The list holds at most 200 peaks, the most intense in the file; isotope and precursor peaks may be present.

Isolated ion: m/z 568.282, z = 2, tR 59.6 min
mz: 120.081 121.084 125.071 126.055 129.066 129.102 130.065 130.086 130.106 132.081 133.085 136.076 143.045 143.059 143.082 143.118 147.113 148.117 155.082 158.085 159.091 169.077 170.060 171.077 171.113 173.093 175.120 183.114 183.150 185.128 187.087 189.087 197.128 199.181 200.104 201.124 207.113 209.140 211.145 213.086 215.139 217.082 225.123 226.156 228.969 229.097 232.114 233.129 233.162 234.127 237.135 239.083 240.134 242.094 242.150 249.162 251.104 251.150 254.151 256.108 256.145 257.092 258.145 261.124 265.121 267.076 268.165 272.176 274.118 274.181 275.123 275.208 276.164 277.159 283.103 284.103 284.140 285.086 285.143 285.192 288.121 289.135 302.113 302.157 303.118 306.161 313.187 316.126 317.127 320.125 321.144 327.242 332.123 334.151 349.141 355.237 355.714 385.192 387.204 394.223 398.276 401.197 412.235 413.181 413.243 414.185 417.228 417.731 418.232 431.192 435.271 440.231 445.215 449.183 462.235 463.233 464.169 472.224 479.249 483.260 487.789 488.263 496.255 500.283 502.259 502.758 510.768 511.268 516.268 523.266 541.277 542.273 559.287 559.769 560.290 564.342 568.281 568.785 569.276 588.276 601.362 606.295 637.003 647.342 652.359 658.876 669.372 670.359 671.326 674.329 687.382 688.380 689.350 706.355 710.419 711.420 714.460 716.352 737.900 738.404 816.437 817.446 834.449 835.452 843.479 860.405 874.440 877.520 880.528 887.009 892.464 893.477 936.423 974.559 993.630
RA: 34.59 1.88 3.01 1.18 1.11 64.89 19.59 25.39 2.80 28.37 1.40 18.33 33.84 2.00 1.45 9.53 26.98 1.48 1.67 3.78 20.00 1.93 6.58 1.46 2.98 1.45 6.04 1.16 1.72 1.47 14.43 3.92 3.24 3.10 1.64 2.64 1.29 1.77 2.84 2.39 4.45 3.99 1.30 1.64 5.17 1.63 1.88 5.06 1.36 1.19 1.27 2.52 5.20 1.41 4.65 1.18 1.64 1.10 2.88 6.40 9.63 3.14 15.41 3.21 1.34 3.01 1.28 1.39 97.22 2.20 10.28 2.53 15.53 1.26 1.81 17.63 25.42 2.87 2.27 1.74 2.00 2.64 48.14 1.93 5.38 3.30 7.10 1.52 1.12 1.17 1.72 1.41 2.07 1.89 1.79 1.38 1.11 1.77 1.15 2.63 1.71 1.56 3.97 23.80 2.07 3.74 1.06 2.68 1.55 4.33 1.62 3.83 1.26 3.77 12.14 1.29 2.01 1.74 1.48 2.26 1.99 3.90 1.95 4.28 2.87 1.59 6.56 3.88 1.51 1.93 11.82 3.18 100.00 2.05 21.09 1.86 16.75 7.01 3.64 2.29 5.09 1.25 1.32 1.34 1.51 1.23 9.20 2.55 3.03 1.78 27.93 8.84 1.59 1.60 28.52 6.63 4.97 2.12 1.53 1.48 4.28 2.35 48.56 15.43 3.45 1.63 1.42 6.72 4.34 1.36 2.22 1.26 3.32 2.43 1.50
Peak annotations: y1 (147.113), y3 (462.235), y4 (559.287), y5 (687.382), y6 (834.449), y6++ (417.731), y7++ (510.768), b2 (302.113), b3 (449.183), b5 (674.329), b6 (860.405), y1-H2O (129.102), y1-NH3 (130.086), y2-H2O (258.145), y4-H2O (541.277), y5-H2O (669.372), y5-NH3 (670.359), y6-H2O (816.437), y7-NH3++ (502.259), b2-H2O (284.103), a2 (274.118), prec-NH3++ (559.769), prec++ (568.281), internal KP (226.156), internal PW-CO (256.145), internal PW (284.140), internal WE (316.126), internal KPW (412.235), internal PWE (413.181), F immonium (120.081), W immonium (159.091), F immonium isotope (121.084), y1-H2O isotope (130.106), y1 isotope (148.117), a2 isotope (275.123), internal PW isotope (285.143), b2 isotope (303.118), internal PWE isotope (414.185), y6++ isotope (418.232), y7-NH3++ isotope (502.758), y7++ isotope (511.268), y4 isotope (560.290), prec++ isotope (568.785), y5 isotope (688.380), y6-H2O isotope (817.446), y6 isotope (835.452)
Proposed sequence: DWFKPWEK (confidence 0.99)
Modified residues: none; Formula: C57H74N12O13; Intensity explained: 62%; Neutral mass: 1134.549 Da; Peptide ends: one end was not made by the enzyme

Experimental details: The sample: organism: Metallosphaera javensis; material: whole cells; treatment: none (host monoculture). The sample was digested using trypsin. Precursors were fragmented using HCD; instrument: Orbitrap Exploris 480.